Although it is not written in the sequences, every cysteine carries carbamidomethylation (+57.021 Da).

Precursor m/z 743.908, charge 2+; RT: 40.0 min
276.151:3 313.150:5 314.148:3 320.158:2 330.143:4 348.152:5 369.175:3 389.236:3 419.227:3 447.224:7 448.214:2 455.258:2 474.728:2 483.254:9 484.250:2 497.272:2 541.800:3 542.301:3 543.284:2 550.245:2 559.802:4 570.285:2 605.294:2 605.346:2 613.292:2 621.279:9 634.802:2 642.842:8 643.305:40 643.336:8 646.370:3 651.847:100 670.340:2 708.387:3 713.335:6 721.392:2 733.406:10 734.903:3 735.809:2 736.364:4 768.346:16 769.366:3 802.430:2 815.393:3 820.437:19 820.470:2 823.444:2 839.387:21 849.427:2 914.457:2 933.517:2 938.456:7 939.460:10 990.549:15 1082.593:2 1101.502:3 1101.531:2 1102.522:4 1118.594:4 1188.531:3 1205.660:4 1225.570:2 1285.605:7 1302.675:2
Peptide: ALPSQGLSSSAVLEK (high, 99%)
Modified residues: none | Formula: C64H111N17O23 | Calculated monoisotopic mass: 1485.8039 Da | Cleavages seen: 10 of 14 | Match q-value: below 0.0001 | From protein: Sphingosine-1-phosphate lyase 1 (SGPL1, O95470) | Residues: 115-129
Ions assigned:
- y2, 276.151
- y3, 389.236
- y6, 646.370
- y7, 733.406
- y8, 820.437
- y9, 933.517
- y10, 990.549
- y11, 1118.594
- y11²⁺, 559.802
- y13, 1302.675
- y13²⁺, 651.847
- y14²⁺, 708.387
- b5, 497.272
- y8-H2O, 802.430
- y13-H2O²⁺, 642.842
- y13-NH3²⁺, 643.336
- precursor-H2O²⁺, 734.903
- internal PSQ, 313.150
- internal PSQGL, 483.254
- internal PSQGLS, 570.285

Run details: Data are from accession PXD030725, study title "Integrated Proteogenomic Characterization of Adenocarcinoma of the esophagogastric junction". Species of origin: Homo sapiens. Sample details: material: esophagogastric junction tissue. The sample was digested using trypsin. Spectra were acquired on autoflex.